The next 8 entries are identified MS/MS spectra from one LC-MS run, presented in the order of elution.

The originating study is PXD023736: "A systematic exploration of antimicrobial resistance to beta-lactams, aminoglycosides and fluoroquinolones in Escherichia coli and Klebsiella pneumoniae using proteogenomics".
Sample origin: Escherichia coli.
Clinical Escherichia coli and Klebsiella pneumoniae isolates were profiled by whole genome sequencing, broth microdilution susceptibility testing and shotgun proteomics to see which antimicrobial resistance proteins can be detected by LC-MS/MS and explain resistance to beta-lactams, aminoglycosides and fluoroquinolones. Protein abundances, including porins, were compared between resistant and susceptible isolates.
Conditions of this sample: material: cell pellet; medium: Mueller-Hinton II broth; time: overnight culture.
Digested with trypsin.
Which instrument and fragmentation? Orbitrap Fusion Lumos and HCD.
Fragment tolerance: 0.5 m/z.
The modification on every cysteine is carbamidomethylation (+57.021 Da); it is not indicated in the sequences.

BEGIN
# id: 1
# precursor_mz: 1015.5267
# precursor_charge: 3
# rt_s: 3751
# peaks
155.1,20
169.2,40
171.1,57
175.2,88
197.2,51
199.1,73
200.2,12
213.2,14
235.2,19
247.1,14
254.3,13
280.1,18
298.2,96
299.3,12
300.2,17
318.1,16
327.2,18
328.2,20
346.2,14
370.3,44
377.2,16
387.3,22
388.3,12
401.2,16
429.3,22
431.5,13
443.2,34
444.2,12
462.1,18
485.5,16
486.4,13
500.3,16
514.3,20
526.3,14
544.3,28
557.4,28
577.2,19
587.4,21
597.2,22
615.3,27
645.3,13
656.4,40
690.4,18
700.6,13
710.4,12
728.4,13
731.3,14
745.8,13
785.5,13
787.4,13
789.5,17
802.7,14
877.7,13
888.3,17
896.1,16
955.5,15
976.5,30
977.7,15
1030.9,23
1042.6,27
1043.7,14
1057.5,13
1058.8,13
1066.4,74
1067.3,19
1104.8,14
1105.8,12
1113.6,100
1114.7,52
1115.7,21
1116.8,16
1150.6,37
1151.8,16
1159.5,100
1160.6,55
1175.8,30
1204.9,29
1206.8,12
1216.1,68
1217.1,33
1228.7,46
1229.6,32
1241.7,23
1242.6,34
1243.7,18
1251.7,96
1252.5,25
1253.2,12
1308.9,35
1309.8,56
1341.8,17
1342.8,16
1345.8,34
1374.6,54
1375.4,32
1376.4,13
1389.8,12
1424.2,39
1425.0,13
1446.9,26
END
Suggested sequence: TPVMDALWANRPHTLIDASGLEVGLPDR (prob. 0.99)
Modifications: none
Precursor mass error: +1.1 ppm
Share of listed intensity explained: 46%
Bond coverage: 19 of 27
From protein: 2,3-bisphosphoglycerate-independent phosphoglycerate mutase (gpmI, Q8XDE9)
Protein's organism: Escherichia coli
Precursor neutral mass: 3043.558 Da
Residues whose order the peaks leave open: T1-P2, N10-L15, G20-L21, P26-D27
Labelled peaks: 171.1: a2, 175.2: y1, 199.1: b2, 298.2: b3, 387.3: y3, 429.3: b4, 500.3: y4, 526.3: b5-H2O, 544.3: b5, 557.4: y5, 615.3: b6, 656.4: y6, 710.4: b7-H2O, 728.4: b7, 785.5: y7, 955.5: y9, 1030.9: y19++, 1042.6: y10, 1043.7: y10 isotope, 1066.4: y20++, 1113.6: y11, 1114.7: y11 isotope, 1159.5: y21++, 1216.1: y22++, 1228.7: y12, 1229.6: y12 isotope, 1308.9: y24++, 1341.8: y13, 1342.8: y13 isotope, 1374.6: y25++, 1424.2: y26++

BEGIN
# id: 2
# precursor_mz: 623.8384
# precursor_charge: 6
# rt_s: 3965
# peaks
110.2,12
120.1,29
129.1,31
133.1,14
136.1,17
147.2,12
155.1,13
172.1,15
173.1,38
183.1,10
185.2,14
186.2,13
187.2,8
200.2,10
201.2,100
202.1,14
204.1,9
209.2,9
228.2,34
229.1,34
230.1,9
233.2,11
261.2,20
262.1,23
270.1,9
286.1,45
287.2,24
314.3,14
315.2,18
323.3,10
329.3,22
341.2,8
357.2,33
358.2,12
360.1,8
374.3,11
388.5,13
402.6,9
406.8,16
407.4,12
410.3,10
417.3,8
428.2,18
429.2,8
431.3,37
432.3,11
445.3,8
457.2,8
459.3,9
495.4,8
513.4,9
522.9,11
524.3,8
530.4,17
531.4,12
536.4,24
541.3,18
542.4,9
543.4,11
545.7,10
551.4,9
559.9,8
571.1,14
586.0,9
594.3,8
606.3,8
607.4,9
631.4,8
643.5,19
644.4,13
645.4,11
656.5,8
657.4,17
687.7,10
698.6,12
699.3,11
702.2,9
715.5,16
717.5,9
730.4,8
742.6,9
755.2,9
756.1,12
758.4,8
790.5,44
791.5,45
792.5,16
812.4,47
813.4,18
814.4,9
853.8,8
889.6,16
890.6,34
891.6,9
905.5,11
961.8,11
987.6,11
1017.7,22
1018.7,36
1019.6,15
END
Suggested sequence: TVINIPGCPPNPHNFLATVAHIITYGKPPKLDDK (prob. 0.90)
Modifications: only the fixed ones
Precursor mass error: +2.8 ppm
Share of listed intensity explained: 29%
Bond coverage: 9 of 33
From protein: Hydrogenase-2 small chain (hybO, P69743)
Protein's organism: Escherichia coli
Precursor neutral mass: 3736.987 Da
Residues whose order the peaks leave open: T1-V2, P6-H13, N14-K27, P29-D32
Labelled peaks: 120.1: imm F, 129.1: y1-H2O, 136.1: imm Y, 147.2: y1, 173.1: a2, 183.1: b2-H2O, 201.2: b2, 262.1: y2, 286.1: a3, 314.3: b3, 360.1: y3-NH3, 428.2: b4, 513.4: a5, 524.3: b5-NH3, 541.3: b5, 699.3: b13++, 715.5: y6, 812.4: y7, 813.4: y7 isotope

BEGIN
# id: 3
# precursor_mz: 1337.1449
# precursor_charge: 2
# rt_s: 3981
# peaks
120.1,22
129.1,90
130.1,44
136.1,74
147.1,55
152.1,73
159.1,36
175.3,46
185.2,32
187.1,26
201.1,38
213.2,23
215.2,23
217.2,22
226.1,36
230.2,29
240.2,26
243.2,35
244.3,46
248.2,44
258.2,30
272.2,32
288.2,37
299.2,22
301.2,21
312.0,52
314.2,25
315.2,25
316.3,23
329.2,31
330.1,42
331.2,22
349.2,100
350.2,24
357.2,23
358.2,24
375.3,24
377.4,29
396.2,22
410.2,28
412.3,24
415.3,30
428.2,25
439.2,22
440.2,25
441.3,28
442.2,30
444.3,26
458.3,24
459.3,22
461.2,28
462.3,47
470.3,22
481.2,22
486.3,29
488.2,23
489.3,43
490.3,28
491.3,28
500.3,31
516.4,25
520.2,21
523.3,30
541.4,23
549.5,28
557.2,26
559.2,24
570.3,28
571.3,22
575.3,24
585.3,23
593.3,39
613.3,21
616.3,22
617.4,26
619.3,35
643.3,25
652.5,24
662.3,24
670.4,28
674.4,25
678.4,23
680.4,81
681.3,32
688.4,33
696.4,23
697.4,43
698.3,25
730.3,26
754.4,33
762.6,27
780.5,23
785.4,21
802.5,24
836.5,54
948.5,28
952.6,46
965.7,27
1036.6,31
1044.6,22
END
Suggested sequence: KNSQTGNWQAYDMIAEGVSMITTK (prob. 0.90)
Modifications: none
Precursor mass error: +6.7 ppm
Share of listed intensity explained: 36%
Bond coverage: 17 of 23
From protein: Intermembrane phospholipid transport system binding protein MlaC (mlaC, P0ADV7)
Protein's organism: Escherichia coli
Precursor neutral mass: 2672.275 Da
Residues whose order the peaks leave open: K1-N2, W8-Q9, A10-D12, M13-I14, G17-V18
Labelled peaks: 129.1: y1-H2O, 136.1: imm Y, 147.1: y1, 159.1: imm W, 215.2: a2, 226.1: b2-NH3, 243.2: b2, 248.2: y2, 330.1: b3, 349.2: y3, 350.2: y3 isotope, 440.2: b4-H2O, 441.3: b4-NH3, 444.3: y4-H2O, 458.3: b4, 462.3: y4, 541.4: b5-H2O, 559.2: b5, 593.3: y5, 616.3: b6, 680.4: y6, 681.3: y6 isotope, 697.4: b12++, 730.3: b7, 836.5: y8, 965.7: y9, 1036.6: y10, 1044.6: b9

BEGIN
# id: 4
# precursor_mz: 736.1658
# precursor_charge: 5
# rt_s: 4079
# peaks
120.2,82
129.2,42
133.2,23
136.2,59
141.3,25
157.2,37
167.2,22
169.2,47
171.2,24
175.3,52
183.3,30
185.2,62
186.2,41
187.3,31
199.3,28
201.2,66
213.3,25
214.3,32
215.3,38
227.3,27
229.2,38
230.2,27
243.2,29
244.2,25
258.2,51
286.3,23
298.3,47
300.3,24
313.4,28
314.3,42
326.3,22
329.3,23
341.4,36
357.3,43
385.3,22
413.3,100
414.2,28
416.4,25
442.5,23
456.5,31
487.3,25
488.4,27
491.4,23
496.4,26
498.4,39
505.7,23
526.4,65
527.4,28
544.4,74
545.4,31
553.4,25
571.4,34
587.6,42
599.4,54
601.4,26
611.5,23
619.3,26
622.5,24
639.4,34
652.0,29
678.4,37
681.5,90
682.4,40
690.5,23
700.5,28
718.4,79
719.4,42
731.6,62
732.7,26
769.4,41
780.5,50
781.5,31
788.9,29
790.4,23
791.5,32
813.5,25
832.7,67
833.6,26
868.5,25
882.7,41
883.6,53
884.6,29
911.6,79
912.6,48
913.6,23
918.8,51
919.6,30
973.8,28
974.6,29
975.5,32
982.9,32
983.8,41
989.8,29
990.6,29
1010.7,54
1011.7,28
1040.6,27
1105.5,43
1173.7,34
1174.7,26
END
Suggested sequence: LAEVTGFPCVPAEDLIEATSDCGAYVMVHGALKR (prob. 0.99)
Modifications: only the fixed ones
Precursor mass error: +5.2 ppm
Share of listed intensity explained: 43%
Bond coverage: 17 of 33
From protein: Aspartate ammonia-lyase (aspA, Q8XDS0)
Protein's organism: Escherichia coli
Precursor neutral mass: 3675.793 Da
Residues whose order the peaks leave open: L1-A2, T5-G6, P8-C9, V10-I16, A18-A24, L32-K33
Labelled peaks: 120.2: imm F, 136.2: imm Y, 157.2: a2 or y1-H2O, 167.2: b2-H2O, 175.3: y1, 185.2: b2, 286.3: a3 or y2-NH3, 314.3: b3, 385.3: a4, 413.3: b4, 414.2: b4 isotope, 416.4: y3, 487.3: y4, 496.4: b5-H2O, 526.4: y5-H2O, 544.4: y5, 545.4: y5 isotope, 553.4: b6-H2O, 571.4: b6, 681.5: y6, 682.4: y6 isotope, 690.5: a7, 700.5: b7-H2O, 718.4: b7, 719.4: b7 isotope, 780.5: y7, 781.5: y7 isotope, 911.6: y8, 912.6: y8 isotope, 918.8: y17++, 975.5: b9, 982.9: y18++, 1010.7: y9, 1011.7: y9 isotope, 1173.7: y10, 1174.7: y10 isotope

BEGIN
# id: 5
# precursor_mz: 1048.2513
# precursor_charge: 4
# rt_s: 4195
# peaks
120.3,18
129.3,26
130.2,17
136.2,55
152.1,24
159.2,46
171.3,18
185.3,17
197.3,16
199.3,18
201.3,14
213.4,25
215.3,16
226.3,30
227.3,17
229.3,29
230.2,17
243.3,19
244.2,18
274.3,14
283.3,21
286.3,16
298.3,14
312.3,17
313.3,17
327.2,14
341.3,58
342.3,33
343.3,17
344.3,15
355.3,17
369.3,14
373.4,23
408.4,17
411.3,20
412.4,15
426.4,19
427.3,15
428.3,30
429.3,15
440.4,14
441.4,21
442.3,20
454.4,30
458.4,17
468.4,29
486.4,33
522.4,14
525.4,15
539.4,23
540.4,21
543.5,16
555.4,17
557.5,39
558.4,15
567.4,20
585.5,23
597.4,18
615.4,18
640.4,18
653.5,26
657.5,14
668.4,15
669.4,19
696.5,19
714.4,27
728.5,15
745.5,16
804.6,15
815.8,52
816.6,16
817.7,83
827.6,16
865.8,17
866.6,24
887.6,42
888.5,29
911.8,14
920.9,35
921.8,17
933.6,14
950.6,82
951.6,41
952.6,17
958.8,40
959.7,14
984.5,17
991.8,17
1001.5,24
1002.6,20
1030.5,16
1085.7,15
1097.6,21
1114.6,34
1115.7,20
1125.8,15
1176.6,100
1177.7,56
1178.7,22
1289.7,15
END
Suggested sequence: GSVELVEIPTNDETNDNIVAYWTPDQLPEPGKEMNFK (prob. 0.99)
Modifications: none
Precursor mass error: -1.8 ppm
Share of listed intensity explained: 31%
Bond coverage: 13 of 36
From protein: Glucans biosynthesis protein G (mdoG, P67556)
Protein's organism: Escherichia coli
Precursor neutral mass: 4188.976 Da
Residues whose order the peaks leave open: G1-E4, P9-I18, V19-T23, P24-Q26, P28-E29, P30-K32, N35-K37
Labelled peaks: 120.3: imm F, 136.2: imm Y, 159.2: imm W, 355.3: b4-H2O, 373.4: b4, 408.4: y3, 468.4: b5-H2O, 486.4: b5, 539.4: y4, 567.4: b6-H2O, 585.5: b6, 668.4: y5, 696.5: b7-H2O, 714.4: b7, 815.8: y14++, 827.6: b8, 950.6: y8, 951.6: y8 isotope, 1125.8: y19++, 1176.6: y10, 1177.7: y10 isotope, 1289.7: y11

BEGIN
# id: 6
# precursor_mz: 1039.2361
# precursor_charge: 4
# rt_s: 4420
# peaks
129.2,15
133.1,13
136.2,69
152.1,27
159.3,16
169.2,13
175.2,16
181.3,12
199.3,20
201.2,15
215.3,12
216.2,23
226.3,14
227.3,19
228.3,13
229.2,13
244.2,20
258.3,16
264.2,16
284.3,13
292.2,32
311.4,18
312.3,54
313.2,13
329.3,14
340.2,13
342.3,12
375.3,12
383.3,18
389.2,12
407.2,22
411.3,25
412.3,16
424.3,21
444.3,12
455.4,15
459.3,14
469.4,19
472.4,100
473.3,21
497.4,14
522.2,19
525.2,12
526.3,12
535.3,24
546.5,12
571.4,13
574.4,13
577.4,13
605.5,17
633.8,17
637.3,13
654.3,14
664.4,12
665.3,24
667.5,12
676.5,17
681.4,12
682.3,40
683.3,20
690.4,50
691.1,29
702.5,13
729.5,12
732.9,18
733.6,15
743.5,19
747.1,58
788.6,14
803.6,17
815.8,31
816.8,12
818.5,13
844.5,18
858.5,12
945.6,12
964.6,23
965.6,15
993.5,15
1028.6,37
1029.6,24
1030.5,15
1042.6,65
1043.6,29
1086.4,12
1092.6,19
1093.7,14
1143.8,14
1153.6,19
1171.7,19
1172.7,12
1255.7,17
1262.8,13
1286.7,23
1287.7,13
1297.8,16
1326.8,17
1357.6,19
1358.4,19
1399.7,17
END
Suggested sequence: CMDQFPVDVYQGGAGTSVNMNTNEVLANIGLELM(ox)GHQK (prob. 0.90)
Modifications: oxidation on M34
Precursor mass error: +3.4 ppm
Share of listed intensity explained: 26%
Bond coverage: 13 of 37
From protein: Aspartate ammonia-lyase (aspA, Q8XDS0)
Protein's organism: Escherichia coli
Precursor neutral mass: 4152.915 Da
Residues whose order the peaks leave open: C1-M2, P6-D8, Y10-L26, N28-I29, G30-L31, L33-M34, H36-K38
Labelled peaks: 129.2: y1-H2O, 133.1: a1, 136.2: imm Y, 258.3: y2-NH3, 264.2: a2, 292.2: b2, 407.2: b3, 412.3: y3, 469.4: y4, 535.3: b4, 654.3: a5, 664.4: b5-H2O, 665.3: b5-NH3, 682.3: b5, 683.3: b5 isotope, 729.5: y6, 858.5: y7, 993.5: b8, 1028.6: y9, 1029.6: y9 isotope, 1092.6: b9, 1093.7: b9 isotope, 1255.7: y11, 1326.8: y12

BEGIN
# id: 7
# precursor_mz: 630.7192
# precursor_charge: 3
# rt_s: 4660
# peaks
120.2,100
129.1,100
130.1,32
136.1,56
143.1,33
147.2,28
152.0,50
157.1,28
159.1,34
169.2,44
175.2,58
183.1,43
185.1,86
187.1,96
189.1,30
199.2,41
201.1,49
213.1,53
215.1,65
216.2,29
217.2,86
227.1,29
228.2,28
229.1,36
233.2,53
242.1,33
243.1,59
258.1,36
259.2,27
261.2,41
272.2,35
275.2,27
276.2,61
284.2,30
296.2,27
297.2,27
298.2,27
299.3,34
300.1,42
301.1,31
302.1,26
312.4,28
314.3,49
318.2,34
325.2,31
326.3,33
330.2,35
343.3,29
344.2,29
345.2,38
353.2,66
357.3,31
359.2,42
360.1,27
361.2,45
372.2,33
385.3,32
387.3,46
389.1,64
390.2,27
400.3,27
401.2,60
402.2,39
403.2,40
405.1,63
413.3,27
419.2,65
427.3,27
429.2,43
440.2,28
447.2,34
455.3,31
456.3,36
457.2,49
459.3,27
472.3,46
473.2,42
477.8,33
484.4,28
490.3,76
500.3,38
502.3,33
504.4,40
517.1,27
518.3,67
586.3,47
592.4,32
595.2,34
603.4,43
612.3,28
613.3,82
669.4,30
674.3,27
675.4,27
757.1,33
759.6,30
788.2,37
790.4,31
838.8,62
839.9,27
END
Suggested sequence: VDTGGLALLLHLIDLAKK (prob. 0.90)
Modifications: none
Precursor mass error: +0.4 ppm
Share of listed intensity explained: 12%
Bond coverage: 8 of 17
From protein: Intermembrane phospholipid transport system binding protein MlaB (mlaB, P64602)
Protein's organism: Escherichia coli
Precursor neutral mass: 1889.136 Da
Residues whose order the peaks leave open: V1-D2, G5-L6, A7-L12, I13-D14, L15-A16
Labelled peaks: 147.2: y1, 187.1: a2, 215.1: b2, 275.2: y2, 298.2: b3-H2O, 344.2: y6++, 459.3: y4, 669.4: y6-H2O, 674.3: y12++, 759.6: y14++, 788.2: y15++, 838.8: y16++

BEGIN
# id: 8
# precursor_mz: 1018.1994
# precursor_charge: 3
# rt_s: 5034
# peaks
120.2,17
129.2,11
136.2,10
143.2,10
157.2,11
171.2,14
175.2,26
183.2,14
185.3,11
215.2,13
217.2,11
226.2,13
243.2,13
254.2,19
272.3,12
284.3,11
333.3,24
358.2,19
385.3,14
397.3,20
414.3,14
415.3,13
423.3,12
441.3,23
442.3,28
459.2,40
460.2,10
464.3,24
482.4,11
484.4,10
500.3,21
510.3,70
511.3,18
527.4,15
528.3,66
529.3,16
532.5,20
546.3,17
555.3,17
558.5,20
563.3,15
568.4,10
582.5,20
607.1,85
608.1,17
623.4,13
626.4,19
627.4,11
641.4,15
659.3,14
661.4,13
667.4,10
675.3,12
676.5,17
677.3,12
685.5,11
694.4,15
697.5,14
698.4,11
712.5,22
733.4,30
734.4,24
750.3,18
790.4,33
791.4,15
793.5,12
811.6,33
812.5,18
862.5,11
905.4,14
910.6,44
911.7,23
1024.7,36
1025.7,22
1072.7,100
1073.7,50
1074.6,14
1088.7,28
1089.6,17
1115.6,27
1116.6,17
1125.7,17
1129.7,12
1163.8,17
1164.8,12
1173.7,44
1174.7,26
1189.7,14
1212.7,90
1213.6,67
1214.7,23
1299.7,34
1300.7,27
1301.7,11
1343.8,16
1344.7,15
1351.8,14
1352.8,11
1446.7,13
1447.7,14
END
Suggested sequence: SGVGGGILAVVPGVMGIAAFSPPLDEEGNSVR (prob. 0.99)
Modifications: none
Precursor mass error: +2.1 ppm
Share of listed intensity explained: 44%
Bond coverage: 17 of 31
From protein: Glutaminase 1 (glsA1, Q8XD23)
Protein's organism: Escherichia coli
Precursor neutral mass: 3051.576 Da
Residues whose order the peaks leave open: S1-G5, G6-I7, P12-V14, M15-G16, I17-A19, P23-L24, G28-V31
Labelled peaks: 120.2: imm F, 157.2: y1-H2O, 175.2: y1, 226.2: b3-H2O, 358.2: b5, 397.3: b6-H2O, 500.3: a7, 528.3: b7, 529.3: b7 isotope, 532.5: y5, 558.5: y10++, 607.1: y11++, 623.4: b8-H2O, 641.4: b8, 661.4: y6, 676.5: b16++, 694.4: b9-H2O, 712.5: b9, 790.4: y7, 791.4: y7 isotope, 793.5: b10-H2O, 811.6: b10, 812.5: b10 isotope, 905.4: y8, 910.6: b11, 911.7: b11 isotope, 1115.6: y10, 1116.6: y10 isotope, 1163.8: b14, 1164.8: b14 isotope, 1212.7: y11, 1213.6: y11 isotope, 1299.7: y12, 1300.7: y12 isotope, 1351.8: b16, 1352.8: b16 isotope, 1446.7: y13, 1447.7: y13 isotope